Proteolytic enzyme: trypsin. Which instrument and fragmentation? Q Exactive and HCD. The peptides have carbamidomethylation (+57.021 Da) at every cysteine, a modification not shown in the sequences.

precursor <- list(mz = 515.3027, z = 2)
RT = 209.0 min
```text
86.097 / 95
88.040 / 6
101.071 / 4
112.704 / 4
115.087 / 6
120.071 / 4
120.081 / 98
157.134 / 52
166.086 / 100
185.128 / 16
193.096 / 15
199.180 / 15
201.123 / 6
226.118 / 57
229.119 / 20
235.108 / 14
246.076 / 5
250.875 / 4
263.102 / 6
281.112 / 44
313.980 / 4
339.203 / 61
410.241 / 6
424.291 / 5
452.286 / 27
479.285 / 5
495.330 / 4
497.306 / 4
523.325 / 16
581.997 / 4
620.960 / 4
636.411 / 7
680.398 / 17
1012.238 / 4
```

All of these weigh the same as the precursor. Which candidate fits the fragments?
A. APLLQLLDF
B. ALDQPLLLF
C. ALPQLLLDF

C = ALPQLLLDF.

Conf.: near certain
Fragment matches: 86.097 -> imm. L/I | 88.040 -> imm. D | 101.071 -> imm. Q | 120.081 -> imm. F | 157.134 -> a(2) | 166.086 -> y(1) | 185.128 -> b(2) | 201.123 -> internal LD-CO | 226.118 -> internal PQ | 229.119 -> internal LD | 263.102 -> y(2)-H2O | 281.112 -> y(2) | 339.203 -> internal LPQ | 410.241 -> b(4) | 452.286 -> internal LPQL | 495.330 -> a(5) | 523.325 -> b(5) | 636.411 -> b(6) | 680.398 -> internal PQLLLD